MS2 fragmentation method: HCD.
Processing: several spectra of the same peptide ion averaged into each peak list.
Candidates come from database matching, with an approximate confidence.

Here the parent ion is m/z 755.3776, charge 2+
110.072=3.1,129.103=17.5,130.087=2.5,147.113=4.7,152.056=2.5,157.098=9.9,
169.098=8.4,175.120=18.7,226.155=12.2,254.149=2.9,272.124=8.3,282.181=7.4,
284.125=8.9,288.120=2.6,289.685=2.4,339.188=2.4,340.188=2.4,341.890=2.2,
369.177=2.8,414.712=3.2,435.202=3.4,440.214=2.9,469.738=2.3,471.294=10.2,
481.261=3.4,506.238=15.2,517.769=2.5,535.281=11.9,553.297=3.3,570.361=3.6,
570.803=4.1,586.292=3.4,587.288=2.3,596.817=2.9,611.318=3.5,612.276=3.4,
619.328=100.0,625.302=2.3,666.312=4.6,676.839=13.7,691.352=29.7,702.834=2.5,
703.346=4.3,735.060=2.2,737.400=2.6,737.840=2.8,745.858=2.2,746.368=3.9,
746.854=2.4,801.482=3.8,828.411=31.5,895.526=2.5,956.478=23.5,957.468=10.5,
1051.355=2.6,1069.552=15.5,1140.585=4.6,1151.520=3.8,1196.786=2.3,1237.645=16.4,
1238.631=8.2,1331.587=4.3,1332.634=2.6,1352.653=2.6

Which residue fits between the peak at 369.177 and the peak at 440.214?
For a gap of 71.037, the match is alanine (A), with residue mass 71.037.

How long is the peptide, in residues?
The peptide is 13 residues long.

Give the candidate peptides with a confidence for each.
{"GVDPALQHK[Carboxymethyl]AMER": 0.99}

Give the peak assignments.
175.120: y1, 129.103: a2, 506.238: y4, 157.098: b2, 284.125: internal DPA, 272.124: b3, 1238.631: y10, 282.181: internal PAL, 746.368: precursor-H2O++, 435.202: y3, 553.297: b6, 110.072: imm. H, 440.214: b5, 369.177: b4

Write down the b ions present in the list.
b2, b3, b4, b5 and b6.

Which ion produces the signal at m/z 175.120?
What appears at m/z 175.120 is y1, namely the last residue (R), charge 1+.

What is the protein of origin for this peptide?
Phenylalanine--tRNA ligase beta subunit (pheT, P07395), residues 363 to 375.